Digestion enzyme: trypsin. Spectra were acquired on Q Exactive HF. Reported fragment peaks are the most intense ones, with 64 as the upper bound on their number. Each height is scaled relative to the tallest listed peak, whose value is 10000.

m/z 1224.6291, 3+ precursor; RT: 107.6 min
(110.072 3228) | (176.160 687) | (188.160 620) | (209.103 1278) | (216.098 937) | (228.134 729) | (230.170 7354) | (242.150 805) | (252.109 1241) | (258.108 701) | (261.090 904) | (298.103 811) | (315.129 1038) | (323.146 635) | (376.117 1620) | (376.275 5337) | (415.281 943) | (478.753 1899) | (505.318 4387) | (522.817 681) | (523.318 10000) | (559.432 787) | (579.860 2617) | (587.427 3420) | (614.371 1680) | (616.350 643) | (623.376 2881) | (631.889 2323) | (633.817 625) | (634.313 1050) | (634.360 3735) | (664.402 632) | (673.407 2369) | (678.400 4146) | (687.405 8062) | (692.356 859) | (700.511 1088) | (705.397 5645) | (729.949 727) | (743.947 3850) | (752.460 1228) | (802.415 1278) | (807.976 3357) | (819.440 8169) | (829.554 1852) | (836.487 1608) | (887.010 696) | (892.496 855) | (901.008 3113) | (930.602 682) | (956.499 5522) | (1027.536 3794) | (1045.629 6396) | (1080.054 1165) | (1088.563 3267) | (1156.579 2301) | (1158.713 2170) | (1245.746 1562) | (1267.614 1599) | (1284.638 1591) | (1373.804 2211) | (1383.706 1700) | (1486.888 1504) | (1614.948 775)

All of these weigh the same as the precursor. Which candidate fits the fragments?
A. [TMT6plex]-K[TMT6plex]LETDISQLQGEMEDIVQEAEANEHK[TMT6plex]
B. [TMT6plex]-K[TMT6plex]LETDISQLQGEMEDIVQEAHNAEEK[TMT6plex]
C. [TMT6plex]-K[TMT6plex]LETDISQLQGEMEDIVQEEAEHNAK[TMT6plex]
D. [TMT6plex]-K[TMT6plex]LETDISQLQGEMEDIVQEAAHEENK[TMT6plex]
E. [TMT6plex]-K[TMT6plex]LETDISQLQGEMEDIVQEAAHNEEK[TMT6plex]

Chosen: B ([TMT6plex]-K[TMT6plex]LETDISQLQGEMEDIVQEAHNAEEK[TMT6plex]).

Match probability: 0.99
Assigned peaks: 523.318: b5^2; 819.440: y5; 687.405: b8^2; 230.170: whole tag; 1045.629: b5; 705.397: y4; 956.499: y6; 376.275: y1; 505.318: y2; 678.400: b8-H2O^2; 743.947: b9^2; 1027.536: y7; 634.360: y3; 587.427: b1; 807.976: b10^2; 1088.563: b15^2; 110.072: immonium H; 901.008: b12^2; 623.376: b7^2; 579.860: b6^2; 1156.579: y8; 1373.804: b8; 1158.713: b6; 478.753: y6^2; 829.554: b3; 1383.706: y10; 614.371: b7-H2O^2; 376.117: int(MED); 836.487: b11^2; 1267.614: y9-NH3; 1284.638: y9; 1245.746: b7; 1486.888: b9; 209.103: int(AH); 802.415: y5-NH3; 252.109: int(HN); 1080.054: b15-NH3^2; 700.511: b2; 634.313: y9-NH3^2; 315.129: int(QGE); 415.281: b3^2; 216.098: int(SQ); 261.090: int(EM); 692.356: y10^2; 892.496: b12-NH3^2; 242.150: int(QL); 559.432: a1; 1614.948: b10; 228.134: int(VQ); 258.108: int(QE); 930.602: b4; 616.350: y3-H2O; 323.146: int(AHN); 633.817: y9-H2O^2